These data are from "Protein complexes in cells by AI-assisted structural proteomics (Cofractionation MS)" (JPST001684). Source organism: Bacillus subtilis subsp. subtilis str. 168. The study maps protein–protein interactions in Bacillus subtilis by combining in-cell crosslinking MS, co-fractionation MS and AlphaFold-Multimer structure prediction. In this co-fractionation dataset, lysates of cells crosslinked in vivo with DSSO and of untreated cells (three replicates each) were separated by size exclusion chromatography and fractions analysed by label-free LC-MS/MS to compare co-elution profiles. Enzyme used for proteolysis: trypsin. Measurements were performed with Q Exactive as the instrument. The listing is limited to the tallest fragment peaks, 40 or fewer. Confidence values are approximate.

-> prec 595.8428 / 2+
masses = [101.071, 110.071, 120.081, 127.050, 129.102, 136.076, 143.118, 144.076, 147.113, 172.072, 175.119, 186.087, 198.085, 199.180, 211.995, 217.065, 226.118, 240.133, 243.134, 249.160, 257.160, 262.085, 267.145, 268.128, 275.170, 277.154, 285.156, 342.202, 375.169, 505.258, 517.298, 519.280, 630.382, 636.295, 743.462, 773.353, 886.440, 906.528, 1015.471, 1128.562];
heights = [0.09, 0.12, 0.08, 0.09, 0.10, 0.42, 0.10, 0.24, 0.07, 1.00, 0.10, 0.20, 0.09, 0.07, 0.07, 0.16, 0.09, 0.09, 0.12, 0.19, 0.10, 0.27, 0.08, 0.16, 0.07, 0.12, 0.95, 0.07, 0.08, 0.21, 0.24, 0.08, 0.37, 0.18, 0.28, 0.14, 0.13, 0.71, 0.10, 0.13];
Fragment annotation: nothing assigned
Best hit: no confident match
Observed mass: 1189.671 Da